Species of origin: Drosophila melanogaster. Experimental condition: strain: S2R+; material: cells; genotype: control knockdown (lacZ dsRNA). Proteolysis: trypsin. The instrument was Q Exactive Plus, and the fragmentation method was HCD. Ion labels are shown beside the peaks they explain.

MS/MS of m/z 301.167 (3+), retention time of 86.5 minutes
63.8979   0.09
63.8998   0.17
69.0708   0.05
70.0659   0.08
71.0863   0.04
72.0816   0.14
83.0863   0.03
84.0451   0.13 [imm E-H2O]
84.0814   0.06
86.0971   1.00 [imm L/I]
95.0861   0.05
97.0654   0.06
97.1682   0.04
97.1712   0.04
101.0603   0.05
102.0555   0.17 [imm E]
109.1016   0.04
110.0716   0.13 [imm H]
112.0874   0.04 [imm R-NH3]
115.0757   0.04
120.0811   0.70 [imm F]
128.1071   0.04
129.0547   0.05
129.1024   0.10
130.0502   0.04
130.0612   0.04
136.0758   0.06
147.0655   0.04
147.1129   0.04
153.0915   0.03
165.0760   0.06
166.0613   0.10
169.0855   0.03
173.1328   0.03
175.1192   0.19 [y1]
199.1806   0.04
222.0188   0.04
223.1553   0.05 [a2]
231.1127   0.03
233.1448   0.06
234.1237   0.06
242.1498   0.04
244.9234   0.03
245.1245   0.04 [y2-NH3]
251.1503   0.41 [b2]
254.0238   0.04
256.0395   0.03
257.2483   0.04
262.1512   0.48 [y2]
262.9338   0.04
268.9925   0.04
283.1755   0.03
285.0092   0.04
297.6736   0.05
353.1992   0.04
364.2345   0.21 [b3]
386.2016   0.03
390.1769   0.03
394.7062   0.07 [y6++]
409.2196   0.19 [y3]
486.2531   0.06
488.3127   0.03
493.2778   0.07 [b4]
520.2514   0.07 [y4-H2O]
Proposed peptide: IHLEFSR (confidence 99%)
Mods: none | Chemical formula: C41H64N12O11 | Calculated mass: 900.4818 Da | Bonds covered: 6 of 6